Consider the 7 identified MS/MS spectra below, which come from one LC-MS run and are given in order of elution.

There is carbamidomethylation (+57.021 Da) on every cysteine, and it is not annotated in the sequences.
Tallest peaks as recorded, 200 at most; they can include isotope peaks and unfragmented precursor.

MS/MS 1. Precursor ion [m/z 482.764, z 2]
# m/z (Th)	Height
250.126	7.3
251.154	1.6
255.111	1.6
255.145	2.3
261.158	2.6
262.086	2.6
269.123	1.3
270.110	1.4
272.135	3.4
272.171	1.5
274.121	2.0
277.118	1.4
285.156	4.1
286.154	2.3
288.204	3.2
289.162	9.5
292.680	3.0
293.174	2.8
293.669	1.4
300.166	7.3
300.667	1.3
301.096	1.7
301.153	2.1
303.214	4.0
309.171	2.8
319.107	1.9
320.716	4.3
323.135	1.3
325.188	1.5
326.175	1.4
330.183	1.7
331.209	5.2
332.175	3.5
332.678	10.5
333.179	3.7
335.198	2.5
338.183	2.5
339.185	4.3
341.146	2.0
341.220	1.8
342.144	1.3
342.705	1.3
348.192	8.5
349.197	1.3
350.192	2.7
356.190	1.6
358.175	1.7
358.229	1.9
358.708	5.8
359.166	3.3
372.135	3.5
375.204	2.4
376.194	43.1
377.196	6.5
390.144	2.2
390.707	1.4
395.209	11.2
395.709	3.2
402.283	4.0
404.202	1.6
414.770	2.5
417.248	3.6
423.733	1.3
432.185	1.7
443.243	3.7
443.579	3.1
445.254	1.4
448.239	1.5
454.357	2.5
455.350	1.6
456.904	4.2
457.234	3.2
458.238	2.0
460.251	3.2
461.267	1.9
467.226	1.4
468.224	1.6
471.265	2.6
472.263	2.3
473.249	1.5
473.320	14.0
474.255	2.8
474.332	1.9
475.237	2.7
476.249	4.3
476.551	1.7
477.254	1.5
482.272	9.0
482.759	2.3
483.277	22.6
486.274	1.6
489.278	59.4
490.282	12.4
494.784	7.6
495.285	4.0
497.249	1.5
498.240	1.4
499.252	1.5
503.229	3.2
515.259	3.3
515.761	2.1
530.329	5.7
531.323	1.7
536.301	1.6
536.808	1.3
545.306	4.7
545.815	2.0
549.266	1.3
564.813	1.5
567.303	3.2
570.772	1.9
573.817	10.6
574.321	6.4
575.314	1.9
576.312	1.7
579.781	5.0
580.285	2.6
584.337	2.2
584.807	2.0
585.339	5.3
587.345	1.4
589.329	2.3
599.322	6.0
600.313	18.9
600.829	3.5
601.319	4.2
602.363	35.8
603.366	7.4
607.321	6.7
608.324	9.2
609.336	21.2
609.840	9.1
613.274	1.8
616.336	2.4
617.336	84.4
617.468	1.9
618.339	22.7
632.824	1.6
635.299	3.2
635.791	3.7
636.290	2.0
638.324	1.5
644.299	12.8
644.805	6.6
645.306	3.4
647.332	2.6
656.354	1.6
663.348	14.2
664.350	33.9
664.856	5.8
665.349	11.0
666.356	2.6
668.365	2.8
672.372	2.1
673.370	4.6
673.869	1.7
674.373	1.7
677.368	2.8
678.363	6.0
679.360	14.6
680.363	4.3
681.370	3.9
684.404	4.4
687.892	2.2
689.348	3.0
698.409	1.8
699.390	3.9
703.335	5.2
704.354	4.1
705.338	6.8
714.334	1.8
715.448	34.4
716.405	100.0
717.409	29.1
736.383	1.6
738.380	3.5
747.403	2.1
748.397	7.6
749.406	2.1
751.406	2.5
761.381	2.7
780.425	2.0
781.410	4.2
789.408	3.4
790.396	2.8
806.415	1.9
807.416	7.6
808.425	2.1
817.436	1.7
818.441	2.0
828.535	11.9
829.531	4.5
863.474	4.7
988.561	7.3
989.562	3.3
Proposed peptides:
- TFVQLSGGR [confident]
Share of listed intensity explained: 39% | Cleavages seen: 6 of 8 | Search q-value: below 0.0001
Fragment matches: 289.16 y3, 376.19 y4, 489.28 y5, 617.34 y6, 309.17 y6^2, 716.41 y7, 358.71 y7^2, 863.47 y8, 348.19 b3, 476.25 b4, 589.33 b5, 272.14 y3-NH3, 359.17 y4-NH3, 471.27 y5-H2O, 599.32 y6-H2O, 600.31 y6-NH3, 300.17 y6-H2O^2, 350.19 y7-NH3^2, 330.18 b3-H2O, 474.26 parent-NH3^2, 341.22 internal VQL, 375.20 internal FVQ, 300.67 y6-H2O^2 iso1, 349.20 b3 iso1, 377.20 y4 iso1, 477.25 b4 iso1, 490.28 y5 iso1, 601.32 y6-NH3 iso1, 618.34 y6 iso1, 717.41 y7 iso1
Probably co-isolated: GVQAFEVGR, 2+, precursor 481.76. Ions: 285.16 b3, 331.21 y3, 356.19 b4, 460.25 y4, 607.32 y5, 806.42 y7

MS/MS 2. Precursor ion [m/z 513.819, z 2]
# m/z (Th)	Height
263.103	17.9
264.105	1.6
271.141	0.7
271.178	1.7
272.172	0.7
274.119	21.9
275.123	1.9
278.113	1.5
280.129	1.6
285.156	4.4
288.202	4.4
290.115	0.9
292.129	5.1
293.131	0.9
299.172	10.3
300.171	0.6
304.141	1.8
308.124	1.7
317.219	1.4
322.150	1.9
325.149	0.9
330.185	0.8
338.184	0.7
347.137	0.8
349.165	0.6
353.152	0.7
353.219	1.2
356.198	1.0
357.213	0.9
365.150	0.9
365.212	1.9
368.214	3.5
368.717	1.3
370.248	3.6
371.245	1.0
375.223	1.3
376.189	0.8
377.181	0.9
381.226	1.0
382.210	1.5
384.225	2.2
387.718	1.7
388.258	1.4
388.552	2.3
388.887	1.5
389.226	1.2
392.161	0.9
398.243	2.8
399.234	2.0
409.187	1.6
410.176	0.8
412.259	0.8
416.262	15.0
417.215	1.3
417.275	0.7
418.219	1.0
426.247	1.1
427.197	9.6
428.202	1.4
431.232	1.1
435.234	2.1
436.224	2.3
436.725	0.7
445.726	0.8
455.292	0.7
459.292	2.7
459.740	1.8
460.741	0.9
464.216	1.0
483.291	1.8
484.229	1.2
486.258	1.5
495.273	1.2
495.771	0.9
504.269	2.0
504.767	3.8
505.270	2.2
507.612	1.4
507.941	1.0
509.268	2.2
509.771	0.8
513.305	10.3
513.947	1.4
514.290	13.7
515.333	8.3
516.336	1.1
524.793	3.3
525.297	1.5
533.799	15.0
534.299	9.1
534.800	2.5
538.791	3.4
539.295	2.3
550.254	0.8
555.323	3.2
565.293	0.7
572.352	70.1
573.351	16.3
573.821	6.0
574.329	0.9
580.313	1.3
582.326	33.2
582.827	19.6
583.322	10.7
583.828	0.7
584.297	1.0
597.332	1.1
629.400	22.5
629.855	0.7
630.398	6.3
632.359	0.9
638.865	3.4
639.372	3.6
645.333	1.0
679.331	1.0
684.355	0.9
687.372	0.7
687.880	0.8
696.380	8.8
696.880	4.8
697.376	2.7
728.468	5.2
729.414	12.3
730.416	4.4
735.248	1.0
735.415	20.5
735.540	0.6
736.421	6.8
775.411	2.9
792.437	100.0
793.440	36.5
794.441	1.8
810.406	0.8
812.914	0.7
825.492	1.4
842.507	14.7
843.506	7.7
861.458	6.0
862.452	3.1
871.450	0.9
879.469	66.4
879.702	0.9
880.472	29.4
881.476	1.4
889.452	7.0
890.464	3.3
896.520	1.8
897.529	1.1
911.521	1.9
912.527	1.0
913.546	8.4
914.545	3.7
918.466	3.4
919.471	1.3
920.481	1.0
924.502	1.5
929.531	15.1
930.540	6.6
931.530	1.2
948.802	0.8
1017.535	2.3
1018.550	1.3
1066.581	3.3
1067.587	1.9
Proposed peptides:
- IANVGLAAAVK [fairly confident]
Share of listed intensity explained: 11% | Cleavages seen: 7 of 10 | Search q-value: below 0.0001
Fragment matches: 317.22 y3, 388.26 y4, 459.29 y5, 629.40 y7, 728.47 y8, 842.51 y9, 913.55 y10, 299.17 b3, 398.24 b4, 370.25 y4-H2O, 825.49 y9-NH3, 896.52 y10-NH3, 271.18 a3, 630.40 y7 iso1, 843.51 y9 iso1, 897.53 y10-NH3 iso1, 914.55 y10 iso1
Probably co-isolated: FSGYGVQLR, 2+, precursor 513.77. Ions: 288.20 y2, 292.13 b3, 416.26 y3, 515.33 y4, 572.35 y5, 735.42 y6, 792.44 y7, 879.47 y8

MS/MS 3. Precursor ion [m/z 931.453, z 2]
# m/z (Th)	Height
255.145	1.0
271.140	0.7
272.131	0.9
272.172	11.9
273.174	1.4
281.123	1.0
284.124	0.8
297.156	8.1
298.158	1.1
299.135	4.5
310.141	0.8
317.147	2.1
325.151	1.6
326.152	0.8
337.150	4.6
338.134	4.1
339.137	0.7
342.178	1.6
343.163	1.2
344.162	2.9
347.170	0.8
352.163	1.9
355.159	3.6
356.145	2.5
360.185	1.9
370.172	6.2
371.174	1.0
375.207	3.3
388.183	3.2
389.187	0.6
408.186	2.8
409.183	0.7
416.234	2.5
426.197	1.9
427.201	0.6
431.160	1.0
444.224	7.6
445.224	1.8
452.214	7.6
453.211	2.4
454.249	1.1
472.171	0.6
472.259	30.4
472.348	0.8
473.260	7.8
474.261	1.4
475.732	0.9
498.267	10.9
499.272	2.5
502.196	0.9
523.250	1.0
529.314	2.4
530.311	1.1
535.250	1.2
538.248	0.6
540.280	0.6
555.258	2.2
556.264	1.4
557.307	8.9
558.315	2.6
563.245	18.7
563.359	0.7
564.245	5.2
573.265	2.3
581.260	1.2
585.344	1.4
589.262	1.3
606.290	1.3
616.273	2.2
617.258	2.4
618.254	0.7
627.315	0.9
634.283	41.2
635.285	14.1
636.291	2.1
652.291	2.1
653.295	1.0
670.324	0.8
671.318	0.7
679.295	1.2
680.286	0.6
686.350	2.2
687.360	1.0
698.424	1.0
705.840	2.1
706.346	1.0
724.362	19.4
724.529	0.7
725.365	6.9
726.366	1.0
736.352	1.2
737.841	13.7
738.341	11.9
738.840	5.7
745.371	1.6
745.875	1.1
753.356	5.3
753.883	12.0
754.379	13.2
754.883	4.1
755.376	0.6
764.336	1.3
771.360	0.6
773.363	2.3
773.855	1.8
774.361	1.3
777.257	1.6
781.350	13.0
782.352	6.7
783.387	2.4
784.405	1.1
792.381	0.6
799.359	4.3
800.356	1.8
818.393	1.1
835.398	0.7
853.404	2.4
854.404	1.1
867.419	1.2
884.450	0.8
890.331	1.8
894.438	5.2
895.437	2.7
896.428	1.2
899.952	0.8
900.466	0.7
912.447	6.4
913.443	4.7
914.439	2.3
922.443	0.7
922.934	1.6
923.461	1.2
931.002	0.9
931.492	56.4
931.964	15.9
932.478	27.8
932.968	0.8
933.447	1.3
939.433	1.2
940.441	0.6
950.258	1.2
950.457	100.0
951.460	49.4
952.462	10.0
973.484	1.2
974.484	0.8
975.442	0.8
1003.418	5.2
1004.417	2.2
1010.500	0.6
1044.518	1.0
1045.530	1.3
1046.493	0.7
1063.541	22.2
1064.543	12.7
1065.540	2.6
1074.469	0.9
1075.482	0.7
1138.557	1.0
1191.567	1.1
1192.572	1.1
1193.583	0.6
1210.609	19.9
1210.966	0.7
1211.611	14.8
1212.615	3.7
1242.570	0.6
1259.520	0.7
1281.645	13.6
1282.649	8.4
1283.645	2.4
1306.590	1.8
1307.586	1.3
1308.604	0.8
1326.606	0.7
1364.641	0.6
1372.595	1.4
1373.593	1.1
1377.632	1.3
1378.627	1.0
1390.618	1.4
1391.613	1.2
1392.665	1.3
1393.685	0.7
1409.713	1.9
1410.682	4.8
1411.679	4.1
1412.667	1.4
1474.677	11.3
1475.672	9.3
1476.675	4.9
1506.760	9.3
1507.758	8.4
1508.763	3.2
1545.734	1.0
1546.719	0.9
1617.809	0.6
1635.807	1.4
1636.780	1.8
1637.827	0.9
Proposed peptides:
- EPEPQAFIPEPEPEPR [confident]
Share of listed intensity explained: 61% | Cleavages seen: 12 of 15 | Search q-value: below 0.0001
Fragment matches: 272.17 y2, 498.27 y4, 627.32 y5, 724.36 y6, 853.40 y7, 950.46 y8, 475.73 y8^2, 1063.54 y9, 1210.61 y10, 1281.65 y11, 1409.71 y12, 1506.76 y13, 753.88 y13^2, 1635.81 y14, 356.15 b3, 581.26 b5, 652.29 b6, 799.36 b7, 912.45 b8, 1364.64 b12, 255.15 y2-NH3, 835.40 y7-H2O, 1045.53 y9-H2O, 745.37 y13-NH3^2, 338.13 b3-H2O, 563.25 b5-H2O, 634.28 b6-H2O, 781.35 b7-H2O, 894.44 b8-H2O, 884.45 a8, 922.44 parent-H2O^2, 922.93 parent-NH3^2, 297.16 internal PQA, 337.15 internal EPQ-H2O, 347.17 internal QAF, 355.16 internal EPQ, 426.20 internal EPQA, 444.22 internal PQAF, 452.21 internal PEPQ, 523.25 internal PEPQA, 557.31 internal PQAFI, 670.32 internal PEPQAF, 679.30 internal PEPEPE, 273.17 y2 iso1, 298.16 internal PQA iso1, 339.14 b3-H2O iso1, 427.20 internal EPQA iso1, 445.22 internal PQAF iso1, 499.27 y4 iso1, 558.32 internal PQAFI iso1, 564.25 b5-H2O iso1, 635.29 b6-H2O iso1, 636.29 b6-H2O iso2, 653.30 b6 iso1, 725.37 y6 iso1, 726.37 y6 iso2, 745.88 y13-NH3^2 iso1, 754.38 y13^2 iso1, 754.88 y13^2 iso2, 782.35 b7-H2O iso1, 800.36 b7 iso1, 854.40 y7 iso1, 895.44 b8-H2O iso1, 913.44 b8 iso1, 914.44 b8 iso2, 951.46 y8 iso1, 952.46 y8 iso2, 1064.54 y9 iso1, 1065.54 y9 iso2, 1211.61 y10 iso1, 1212.62 y10 iso2, 1282.65 y11 iso1, 1283.65 y11 iso2, 1507.76 y13 iso1, 1508.76 y13 iso2
Probably co-isolated: ASGTAPADM[Oxidation]ACDLLPPMK, 2+, precursor 931.42. Ions: 317.15 b4, 375.21 y3, 388.18 b5, 472.26 y4, 585.34 y5, 698.42 y6, 973.48 y8, 1044.52 y9, 1306.59 y11, 1474.68 y13

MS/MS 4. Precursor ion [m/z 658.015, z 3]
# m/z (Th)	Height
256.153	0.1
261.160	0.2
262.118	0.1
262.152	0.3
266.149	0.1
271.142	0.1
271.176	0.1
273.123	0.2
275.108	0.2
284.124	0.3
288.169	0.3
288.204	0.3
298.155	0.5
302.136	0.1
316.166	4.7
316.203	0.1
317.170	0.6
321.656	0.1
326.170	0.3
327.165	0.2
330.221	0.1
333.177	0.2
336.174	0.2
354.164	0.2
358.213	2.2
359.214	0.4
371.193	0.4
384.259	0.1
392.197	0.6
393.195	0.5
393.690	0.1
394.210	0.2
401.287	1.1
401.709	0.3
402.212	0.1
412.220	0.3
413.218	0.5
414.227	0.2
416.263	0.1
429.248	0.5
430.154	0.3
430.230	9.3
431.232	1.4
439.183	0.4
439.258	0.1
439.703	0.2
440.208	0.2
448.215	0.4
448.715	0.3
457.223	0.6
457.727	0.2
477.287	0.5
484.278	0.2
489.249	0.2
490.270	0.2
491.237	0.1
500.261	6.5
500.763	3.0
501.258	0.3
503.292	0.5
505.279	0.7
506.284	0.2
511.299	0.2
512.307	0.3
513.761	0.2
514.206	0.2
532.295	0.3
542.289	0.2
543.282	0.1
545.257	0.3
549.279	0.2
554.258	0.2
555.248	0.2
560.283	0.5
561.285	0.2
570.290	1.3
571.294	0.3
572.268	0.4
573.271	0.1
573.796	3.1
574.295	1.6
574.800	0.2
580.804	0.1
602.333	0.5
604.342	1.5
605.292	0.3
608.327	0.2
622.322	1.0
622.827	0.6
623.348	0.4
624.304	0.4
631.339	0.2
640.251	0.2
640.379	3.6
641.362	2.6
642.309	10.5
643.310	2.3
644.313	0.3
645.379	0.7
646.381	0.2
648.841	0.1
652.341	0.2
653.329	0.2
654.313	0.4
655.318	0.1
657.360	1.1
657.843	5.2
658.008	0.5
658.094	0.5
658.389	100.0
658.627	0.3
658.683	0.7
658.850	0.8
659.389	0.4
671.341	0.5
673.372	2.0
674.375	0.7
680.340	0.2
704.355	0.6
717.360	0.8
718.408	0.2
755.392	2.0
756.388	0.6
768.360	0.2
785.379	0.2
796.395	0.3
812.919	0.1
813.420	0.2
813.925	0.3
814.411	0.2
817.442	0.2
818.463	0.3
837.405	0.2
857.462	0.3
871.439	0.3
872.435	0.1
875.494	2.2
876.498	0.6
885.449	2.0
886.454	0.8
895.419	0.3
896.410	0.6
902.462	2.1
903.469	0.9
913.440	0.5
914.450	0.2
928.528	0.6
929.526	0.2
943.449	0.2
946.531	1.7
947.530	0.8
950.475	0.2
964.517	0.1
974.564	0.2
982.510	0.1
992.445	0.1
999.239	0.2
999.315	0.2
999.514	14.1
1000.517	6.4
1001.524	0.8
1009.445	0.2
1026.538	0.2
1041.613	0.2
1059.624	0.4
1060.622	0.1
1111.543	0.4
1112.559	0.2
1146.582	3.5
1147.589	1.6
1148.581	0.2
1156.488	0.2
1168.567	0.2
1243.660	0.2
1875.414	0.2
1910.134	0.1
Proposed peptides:
- QLTDNVNQLAGTLTSQLR [fairly confident]
Share of listed intensity explained: 6% | Cleavages seen: 10 of 17 | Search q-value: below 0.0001
Fragment matches: 288.20 y2, 416.26 y3, 503.29 y4, 604.34 y5, 875.49 y8, 946.53 y9, 1059.62 y10, 572.27 b5, 671.34 b6, 785.38 b7, 913.44 b8, 271.18 y2-NH3, 429.25 y8-H2O^2, 928.53 y9-H2O, 1041.61 y10-H2O, 326.17 b3-NH3, 554.26 b5-H2O, 555.25 b5-NH3, 653.33 b6-H2O, 654.31 b6-NH3, 768.36 b7-NH3, 895.42 b8-H2O, 896.41 b8-NH3, 652.34 parent-NH3^3, 573.27 b5 iso1, 655.32 b6-NH3 iso1, 876.50 y8 iso1, 914.45 b8 iso1, 929.53 y9-H2O iso1, 947.53 y9 iso1, 1060.62 y10 iso1
Probably co-isolated: APFPFIPDPEGK, 2+, precursor 657.84. Ions: 316.17 b3, 333.18 y3, 413.22 b4, 430.23 y4, 545.26 y5, 560.28 b5, 642.31 y6, 673.37 b6, 755.39 y7, 885.45 b8, 902.46 y8, 982.51 b9, 999.51 y9, 1111.54 b10, 1146.58 y10, 1168.57 b11

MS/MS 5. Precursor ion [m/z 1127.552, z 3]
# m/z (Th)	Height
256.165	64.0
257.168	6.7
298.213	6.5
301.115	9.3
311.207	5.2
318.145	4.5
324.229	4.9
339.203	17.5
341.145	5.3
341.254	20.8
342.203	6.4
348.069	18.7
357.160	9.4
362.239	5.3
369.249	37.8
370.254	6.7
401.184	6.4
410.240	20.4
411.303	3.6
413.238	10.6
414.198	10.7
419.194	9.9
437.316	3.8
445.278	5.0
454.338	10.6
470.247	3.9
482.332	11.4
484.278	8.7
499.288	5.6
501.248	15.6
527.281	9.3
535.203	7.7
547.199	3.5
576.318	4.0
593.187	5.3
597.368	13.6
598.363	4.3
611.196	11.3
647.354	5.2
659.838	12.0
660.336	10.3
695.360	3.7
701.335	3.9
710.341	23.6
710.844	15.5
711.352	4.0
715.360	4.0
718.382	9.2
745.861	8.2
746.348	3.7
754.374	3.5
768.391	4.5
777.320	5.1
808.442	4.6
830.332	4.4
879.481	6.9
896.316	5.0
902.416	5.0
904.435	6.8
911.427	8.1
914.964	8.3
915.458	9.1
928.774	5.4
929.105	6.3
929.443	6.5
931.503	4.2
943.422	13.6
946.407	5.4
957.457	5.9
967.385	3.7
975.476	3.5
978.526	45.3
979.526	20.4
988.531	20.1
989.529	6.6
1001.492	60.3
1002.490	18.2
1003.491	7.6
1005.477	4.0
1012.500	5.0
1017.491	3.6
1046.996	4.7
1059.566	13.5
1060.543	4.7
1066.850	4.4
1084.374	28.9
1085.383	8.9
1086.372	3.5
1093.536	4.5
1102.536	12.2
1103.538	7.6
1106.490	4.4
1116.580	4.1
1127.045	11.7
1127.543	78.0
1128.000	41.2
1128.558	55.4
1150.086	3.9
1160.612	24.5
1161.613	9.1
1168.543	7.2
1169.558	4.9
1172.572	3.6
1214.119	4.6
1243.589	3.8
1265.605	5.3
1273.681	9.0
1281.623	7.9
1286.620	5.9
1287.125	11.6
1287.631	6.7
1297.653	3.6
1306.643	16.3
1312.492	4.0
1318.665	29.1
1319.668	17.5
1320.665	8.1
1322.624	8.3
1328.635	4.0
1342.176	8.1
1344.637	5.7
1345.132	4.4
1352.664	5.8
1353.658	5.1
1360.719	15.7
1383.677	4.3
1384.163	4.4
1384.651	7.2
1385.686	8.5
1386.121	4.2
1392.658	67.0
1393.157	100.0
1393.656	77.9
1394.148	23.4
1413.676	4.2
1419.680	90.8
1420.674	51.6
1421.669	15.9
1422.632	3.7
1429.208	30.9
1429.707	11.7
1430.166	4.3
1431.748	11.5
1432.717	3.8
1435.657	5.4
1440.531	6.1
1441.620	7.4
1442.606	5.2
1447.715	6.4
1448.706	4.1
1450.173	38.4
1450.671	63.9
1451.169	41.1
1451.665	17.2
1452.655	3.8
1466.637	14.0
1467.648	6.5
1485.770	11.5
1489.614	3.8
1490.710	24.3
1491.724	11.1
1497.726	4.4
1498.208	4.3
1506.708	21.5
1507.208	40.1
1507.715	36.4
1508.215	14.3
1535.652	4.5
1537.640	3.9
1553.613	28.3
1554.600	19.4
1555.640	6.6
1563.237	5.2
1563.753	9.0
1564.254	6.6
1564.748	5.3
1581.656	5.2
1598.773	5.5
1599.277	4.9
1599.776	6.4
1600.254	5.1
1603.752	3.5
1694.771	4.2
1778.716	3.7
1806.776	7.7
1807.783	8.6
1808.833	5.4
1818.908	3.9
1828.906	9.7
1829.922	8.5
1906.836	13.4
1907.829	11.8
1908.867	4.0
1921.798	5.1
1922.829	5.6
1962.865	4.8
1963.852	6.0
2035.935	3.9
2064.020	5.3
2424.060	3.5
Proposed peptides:
- LAALLDPDSFEEFDKELEPQDPLGFSDSKK [fairly confident]
Share of listed intensity explained: 39% | Cleavages seen: 13 of 29 | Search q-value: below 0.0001
Fragment matches: 362.24 y3, 768.39 y7, 978.53 y9, 1093.54 y10, 1318.67 y12, 659.84 y12^2, 1447.72 y13, 1286.62 y22^2, 1392.66 y24^2, 1450.17 y25^2, 1506.71 y26^2, 1563.24 y27^2, 1598.77 y28^2, 256.17 b3, 369.25 b4, 482.33 b5, 597.37 b6, 1172.57 b11, 715.36 y13-H2O^2, 1441.62 y25-NH3^2, 1497.73 y26-H2O^2, 1498.21 y26-NH3^2, 902.42 b16-NH3^2, 341.25 a4, 454.34 a5, 298.21 internal ALL, 341.15 internal PQD, 342.20 internal LLD, 413.24 internal ALLD, 257.17 b3 iso1, 370.25 b4 iso1, 660.34 y12^2 iso1, 979.53 y9 iso1, 1287.13 y22^2 iso1, 1287.63 y22^2 iso2, 1319.67 y12 iso1, 1320.67 y12 iso2, 1393.16 y24^2 iso1, 1393.66 y24^2 iso2, 1394.15 y24^2 iso3, 1448.71 y13 iso1, 1450.67 y25^2 iso1, 1451.17 y25^2 iso2, 1451.67 y25^2 iso3, 1507.21 y26^2 iso1, 1507.72 y26^2 iso2, 1508.22 y26^2 iso3, 1599.28 y28^2 iso1, 1599.78 y28^2 iso2
Probably co-isolated: MMSGGMPGMGMPM[Oxidation]QLPQIAPGYTPPMGQAAMAK, 3+, precursor 1127.84. Ions: 904.44 y9, 1001.49 y10, 1102.54 y11, 1265.61 y12, 1322.62 y13, 1419.68 y14, 1440.53 b14, 1490.71 y15, 1553.61 b15, 1778.72 b17, 1828.91 y18

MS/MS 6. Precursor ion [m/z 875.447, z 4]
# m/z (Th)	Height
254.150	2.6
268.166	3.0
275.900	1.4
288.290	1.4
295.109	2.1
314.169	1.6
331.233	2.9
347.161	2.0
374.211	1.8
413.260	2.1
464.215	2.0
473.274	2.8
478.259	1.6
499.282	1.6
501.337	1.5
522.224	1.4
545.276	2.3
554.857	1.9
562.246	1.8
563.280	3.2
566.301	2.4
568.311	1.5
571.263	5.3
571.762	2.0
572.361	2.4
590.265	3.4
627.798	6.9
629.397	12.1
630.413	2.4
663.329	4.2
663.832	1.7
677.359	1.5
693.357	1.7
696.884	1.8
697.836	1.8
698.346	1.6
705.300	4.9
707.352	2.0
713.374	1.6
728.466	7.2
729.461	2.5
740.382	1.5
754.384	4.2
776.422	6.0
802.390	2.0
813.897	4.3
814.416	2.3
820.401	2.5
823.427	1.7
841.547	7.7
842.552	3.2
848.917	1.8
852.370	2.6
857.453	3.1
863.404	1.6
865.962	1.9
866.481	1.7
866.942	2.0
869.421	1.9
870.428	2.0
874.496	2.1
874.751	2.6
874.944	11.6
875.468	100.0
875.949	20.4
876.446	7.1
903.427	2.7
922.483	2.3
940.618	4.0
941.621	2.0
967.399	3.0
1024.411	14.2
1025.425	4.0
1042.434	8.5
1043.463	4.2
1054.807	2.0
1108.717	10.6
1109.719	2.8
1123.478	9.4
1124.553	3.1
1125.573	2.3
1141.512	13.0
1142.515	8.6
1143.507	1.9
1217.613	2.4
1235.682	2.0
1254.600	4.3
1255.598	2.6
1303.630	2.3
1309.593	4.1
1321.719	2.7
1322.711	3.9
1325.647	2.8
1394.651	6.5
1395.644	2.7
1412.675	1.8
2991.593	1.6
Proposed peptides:
- [Gln->pyro-Glu]-QSYQMGHGAVVIASITSCTNTSNPAVLVGAGILAK [fairly confident]
Share of listed intensity explained: 38% | Cleavages seen: 13 of 34 | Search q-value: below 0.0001
Fragment matches: 331.23 y3, 501.34 y5, 629.40 y7, 728.47 y8, 841.55 y9, 940.62 y10, 1108.72 y12, 554.86 y12^2, 1042.43 b10, 1141.51 b11, 571.26 b11^2, 1254.60 b12, 627.80 b12^2, 1325.65 b13, 663.33 b13^2, 1412.68 b14, 813.90 b16^2, 2991.59 y31-H2O, 1024.41 b10-H2O, 1123.48 b11-H2O, 562.25 b11-H2O^2, 1394.65 b14-H2O, 697.84 b14-H2O^2, 754.38 b15-H2O^2, 848.92 b17-NH3^2, 268.17 internal PAV, 571.76 b11^2 iso1, 663.83 b13^2 iso1, 842.55 y9 iso1, 941.62 y10 iso1, 1109.72 y12 iso1, 1142.52 b11 iso1, 1255.60 b12 iso1, 1395.64 b14-H2O iso1

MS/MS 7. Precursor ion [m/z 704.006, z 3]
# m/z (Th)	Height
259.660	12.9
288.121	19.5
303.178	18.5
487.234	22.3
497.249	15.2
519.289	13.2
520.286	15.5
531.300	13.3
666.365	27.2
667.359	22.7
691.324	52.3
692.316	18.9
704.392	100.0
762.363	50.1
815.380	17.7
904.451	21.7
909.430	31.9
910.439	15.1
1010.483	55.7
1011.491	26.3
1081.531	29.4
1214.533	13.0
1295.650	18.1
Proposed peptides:
- DATGEELVTLATFACEVGAR [fairly confident]
Share of listed intensity explained: 48% | Cleavages seen: 7 of 19 | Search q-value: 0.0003
Fragment matches: 303.18 y3, 691.32 y6, 762.36 y7, 909.43 y8, 1010.48 y9, 1295.65 y12, 288.12 b3, 815.38 b8, 910.44 y8 iso1, 1011.49 y9 iso1

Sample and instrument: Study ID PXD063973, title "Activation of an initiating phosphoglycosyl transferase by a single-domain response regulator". The sample derives from Myxococcus xanthus DK 1622. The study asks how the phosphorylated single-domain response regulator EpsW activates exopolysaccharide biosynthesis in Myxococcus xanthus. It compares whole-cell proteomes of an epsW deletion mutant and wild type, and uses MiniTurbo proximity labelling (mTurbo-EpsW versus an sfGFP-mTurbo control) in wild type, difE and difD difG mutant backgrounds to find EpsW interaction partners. Experimental condition: strain: DK1622 background; material: cells. Peptides were generated by digestion with trypsin. Mass spectrometer: Orbitrap Exploris 480. Fragmentation method: HCD.